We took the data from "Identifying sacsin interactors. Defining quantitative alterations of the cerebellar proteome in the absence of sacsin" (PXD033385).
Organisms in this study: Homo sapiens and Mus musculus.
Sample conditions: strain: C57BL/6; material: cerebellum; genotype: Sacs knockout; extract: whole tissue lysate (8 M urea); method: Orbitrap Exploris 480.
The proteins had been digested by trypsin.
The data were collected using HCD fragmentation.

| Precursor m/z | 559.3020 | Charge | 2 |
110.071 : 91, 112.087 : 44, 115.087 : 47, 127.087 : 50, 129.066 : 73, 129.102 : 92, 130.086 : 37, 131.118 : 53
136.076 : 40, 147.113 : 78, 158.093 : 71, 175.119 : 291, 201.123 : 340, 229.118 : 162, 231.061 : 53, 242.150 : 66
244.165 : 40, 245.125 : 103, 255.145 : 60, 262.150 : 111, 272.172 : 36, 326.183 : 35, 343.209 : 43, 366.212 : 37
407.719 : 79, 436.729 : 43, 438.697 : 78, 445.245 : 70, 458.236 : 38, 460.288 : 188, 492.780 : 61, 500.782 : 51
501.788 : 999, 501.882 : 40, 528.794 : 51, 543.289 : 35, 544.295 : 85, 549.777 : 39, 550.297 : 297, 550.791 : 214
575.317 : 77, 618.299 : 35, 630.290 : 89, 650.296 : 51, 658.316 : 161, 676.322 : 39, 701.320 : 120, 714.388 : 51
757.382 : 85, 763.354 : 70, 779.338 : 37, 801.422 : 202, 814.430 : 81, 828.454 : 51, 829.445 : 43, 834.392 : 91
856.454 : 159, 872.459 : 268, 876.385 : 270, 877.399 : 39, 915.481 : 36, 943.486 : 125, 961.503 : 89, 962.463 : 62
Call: DLASRDVVSR
Posterior probability: 99%
Formula: C45H80N16O17; Precursor error: +0.6 ppm; Share of listed intensity explained: 64%; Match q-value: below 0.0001; Measured neutral mass: 1116.589 Da; Stretches of unproven order: A3-S4
Fragment matches:
110.071 : 91 (unassigned), 112.087 : 44 (imm. R-NH3), 115.087 : 47 (unassigned), 127.087 : 50 (unassigned), 129.066 : 73 (unassigned), 129.102 : 92 (unassigned), 130.086 : 37 (unassigned), 131.118 : 53 (unassigned)
136.076 : 40 (unassigned), 147.113 : 78 (unassigned), 158.093 : 71 (y1-NH3+), 175.119 : 291 (y1+), 201.123 : 340 (a2+), 229.118 : 162 (b2+), 231.061 : 53 (unassigned), 242.150 : 66 (unassigned)
244.165 : 40 (unassigned), 245.125 : 103 (y2-NH3+), 255.145 : 60 (unassigned), 262.150 : 111 (y2+), 272.172 : 36 (unassigned), 326.183 : 35 (unassigned), 343.209 : 43 (y3-H2O+), 366.212 : 37 (y6++)
407.719 : 79 (unassigned), 436.729 : 43 (y8-NH3++), 438.697 : 78 (unassigned), 445.245 : 70 (y8++), 458.236 : 38 (internal SRDV), 460.288 : 188 (y4+), 492.780 : 61 (y9-H2O++), 500.782 : 51 (unassigned)
501.788 : 999 (y9++), 501.882 : 40 (unassigned), 528.794 : 51 (unassigned), 543.289 : 35 (b5+), 544.295 : 85 (unassigned), 549.777 : 39 (unassigned), 550.297 : 297 (prec-H2O++), 550.791 : 214 (prec-NH3++)
575.317 : 77 (y5+), 618.299 : 35 (unassigned), 630.290 : 89 (unassigned), 650.296 : 51 (unassigned), 658.316 : 161 (b6+), 676.322 : 39 (unassigned), 701.320 : 120 (unassigned), 714.388 : 51 (y6-NH3+)
757.382 : 85 (b7+), 763.354 : 70 (unassigned), 779.338 : 37 (unassigned), 801.422 : 202 (y7-NH3+), 814.430 : 81 (unassigned), 828.454 : 51 (a8+), 829.445 : 43 (unassigned), 834.392 : 91 (unassigned)
856.454 : 159 (b8+), 872.459 : 268 (y8-NH3+), 876.385 : 270 (unassigned), 877.399 : 39 (unassigned), 915.481 : 36 (unassigned), 943.486 : 125 (b9+), 961.503 : 89 (unassigned), 962.463 : 62 (unassigned)